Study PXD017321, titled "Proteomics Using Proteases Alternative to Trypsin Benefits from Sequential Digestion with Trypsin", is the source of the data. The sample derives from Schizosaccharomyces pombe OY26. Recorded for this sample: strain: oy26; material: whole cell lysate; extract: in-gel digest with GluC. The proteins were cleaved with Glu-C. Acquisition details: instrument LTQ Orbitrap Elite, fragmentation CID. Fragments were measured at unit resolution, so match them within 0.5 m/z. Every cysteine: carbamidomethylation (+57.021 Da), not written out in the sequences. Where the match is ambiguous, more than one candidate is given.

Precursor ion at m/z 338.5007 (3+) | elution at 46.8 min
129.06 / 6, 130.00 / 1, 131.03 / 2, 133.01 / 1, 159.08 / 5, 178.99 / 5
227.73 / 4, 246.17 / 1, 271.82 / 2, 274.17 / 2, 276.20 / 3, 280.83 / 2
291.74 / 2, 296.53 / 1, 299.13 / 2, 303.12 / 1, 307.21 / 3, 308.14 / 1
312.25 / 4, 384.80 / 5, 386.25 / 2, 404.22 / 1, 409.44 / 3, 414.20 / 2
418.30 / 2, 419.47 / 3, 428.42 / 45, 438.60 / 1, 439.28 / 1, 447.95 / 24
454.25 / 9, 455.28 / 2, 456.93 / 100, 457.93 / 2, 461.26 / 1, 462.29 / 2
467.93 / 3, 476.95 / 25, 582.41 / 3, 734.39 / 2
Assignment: TGSWKFKC - confident
PTMs: only the fixed ones
Molecular formula: C46H68N12O12S
Precursor error: +0.2 ppm
Matched intensity: 74%
Bond coverage: 7 of 7
Protein match: Uncharacterized protein C922.04 (SPAC922.04, Q9URX2)
Residues: 110-117
Protein's organism: Schizosaccharomyces pombe
Stretches of unproven order: none
Identified fragments:
- 131.03: a2
- 178.99: y1
- 227.73: y3++
- 271.82: b5-H2O++
- 291.74: y4++
- 307.21: y2
- 384.80: y5++
- 409.44: b7-H2O++
- 418.30: b7++
- 428.42: y6++
- 447.95: y7-H2O++
- 454.25: y3
- 455.28: y3 isotope
- 456.93: y7++
- 582.41: y4